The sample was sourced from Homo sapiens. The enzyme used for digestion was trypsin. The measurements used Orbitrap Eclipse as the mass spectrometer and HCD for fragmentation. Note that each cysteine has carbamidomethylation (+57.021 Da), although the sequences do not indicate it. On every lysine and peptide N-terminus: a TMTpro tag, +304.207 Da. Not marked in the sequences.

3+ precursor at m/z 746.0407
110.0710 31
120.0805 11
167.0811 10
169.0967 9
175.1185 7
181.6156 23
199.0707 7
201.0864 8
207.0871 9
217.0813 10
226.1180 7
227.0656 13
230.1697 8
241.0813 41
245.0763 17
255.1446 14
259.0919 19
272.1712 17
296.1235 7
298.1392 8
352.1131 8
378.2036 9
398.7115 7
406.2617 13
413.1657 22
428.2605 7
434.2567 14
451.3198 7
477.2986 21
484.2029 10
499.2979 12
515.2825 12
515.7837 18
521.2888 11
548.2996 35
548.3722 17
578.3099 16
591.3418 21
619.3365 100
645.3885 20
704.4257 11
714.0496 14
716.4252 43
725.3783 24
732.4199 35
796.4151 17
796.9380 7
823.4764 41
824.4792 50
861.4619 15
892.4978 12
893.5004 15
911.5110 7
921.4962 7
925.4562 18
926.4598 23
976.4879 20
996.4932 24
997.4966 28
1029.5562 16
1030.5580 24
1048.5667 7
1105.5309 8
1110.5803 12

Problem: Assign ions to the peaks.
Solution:
imm H	110.0710
imm F	120.0805
y1	175.1185
y2-17	255.1446
y2	272.1712
b1	406.2617
y4	428.2605
y5	499.2979
y10-98^2	515.2825
b2	521.2888
b3	578.3099
b4	725.3783
b5	796.4151
y8	823.4764
y9-98	892.4978
b6	925.4562
b7	996.4932
b7 M+1	997.4966
y10-98	1029.5562

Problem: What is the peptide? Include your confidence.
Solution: TDGFAEAIHS[Phospho]PQVAGVPR, probability 99%

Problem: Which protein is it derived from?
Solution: Nucleoprotein TPR (TPR, P12270), residues 2146 to 2163.

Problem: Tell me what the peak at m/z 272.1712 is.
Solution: The ion observed at m/z 272.1712 is y2. It represents the last 2 residues (PR), charge 1+.

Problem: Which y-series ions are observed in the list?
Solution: y1, y2, y4, y5 and y8.

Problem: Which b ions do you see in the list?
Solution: b1, b2, b3, b4, b5, b6 and b7.